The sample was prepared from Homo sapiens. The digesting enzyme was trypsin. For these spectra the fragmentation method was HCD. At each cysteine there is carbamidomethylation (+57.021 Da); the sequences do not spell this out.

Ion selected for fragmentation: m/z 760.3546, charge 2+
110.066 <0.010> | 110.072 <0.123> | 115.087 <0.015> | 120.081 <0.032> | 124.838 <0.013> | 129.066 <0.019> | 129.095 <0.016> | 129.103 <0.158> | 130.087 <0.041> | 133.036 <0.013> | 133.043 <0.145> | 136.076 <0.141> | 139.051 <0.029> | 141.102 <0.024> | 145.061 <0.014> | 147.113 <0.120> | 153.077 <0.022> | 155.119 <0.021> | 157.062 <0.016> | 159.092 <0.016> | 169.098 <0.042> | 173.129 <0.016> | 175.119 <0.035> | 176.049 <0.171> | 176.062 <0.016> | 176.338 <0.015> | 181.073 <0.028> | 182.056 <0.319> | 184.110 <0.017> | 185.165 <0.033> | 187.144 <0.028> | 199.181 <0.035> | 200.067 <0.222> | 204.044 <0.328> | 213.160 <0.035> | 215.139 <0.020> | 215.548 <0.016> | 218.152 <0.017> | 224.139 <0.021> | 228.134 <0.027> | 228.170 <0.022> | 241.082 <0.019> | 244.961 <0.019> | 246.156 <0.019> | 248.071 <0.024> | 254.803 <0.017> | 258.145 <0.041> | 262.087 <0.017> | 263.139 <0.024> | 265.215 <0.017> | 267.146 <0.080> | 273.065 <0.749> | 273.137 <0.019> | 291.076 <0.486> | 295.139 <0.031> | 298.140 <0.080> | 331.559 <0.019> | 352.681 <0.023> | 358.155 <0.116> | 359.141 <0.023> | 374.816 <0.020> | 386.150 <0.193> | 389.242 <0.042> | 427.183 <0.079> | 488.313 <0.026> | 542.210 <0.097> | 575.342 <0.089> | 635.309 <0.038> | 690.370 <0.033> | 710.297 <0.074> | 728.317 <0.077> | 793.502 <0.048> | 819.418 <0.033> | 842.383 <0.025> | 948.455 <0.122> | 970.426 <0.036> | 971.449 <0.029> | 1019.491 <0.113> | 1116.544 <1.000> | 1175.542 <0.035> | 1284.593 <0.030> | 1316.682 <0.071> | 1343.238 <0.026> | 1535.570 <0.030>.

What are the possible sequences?
[+43.0058]-CSLPAEEDSVLEK
Conf.: 0.99

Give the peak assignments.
[(129.103, "y(1)-H2O"), (130.087, "y(1)-NH3"), (133.043, "C(cam) immonium"), (141.102, "internal PA-CO"), (147.113, "y(1)"), (169.098, "internal PA"), (176.049, "a(1)"), (185.165, "internal VL-CO"), (204.044, "b(1)"), (213.160, "internal VL"), (258.145, "y(2)-H2O"), (273.065, "b(2)-H2O"), (291.076, "b(2)"), (298.140, "internal PAE"), (386.150, "b(3)-H2O"), (389.242, "y(3)"), (427.183, "internal PAEE"), (488.313, "y(4)"), (542.210, "internal PAEED"), (575.342, "y(5)"), (690.370, "y(6)"), (819.418, "y(7)"), (948.455, "y(8)"), (1019.491, "y(9)"), (1116.544, "y(10)")]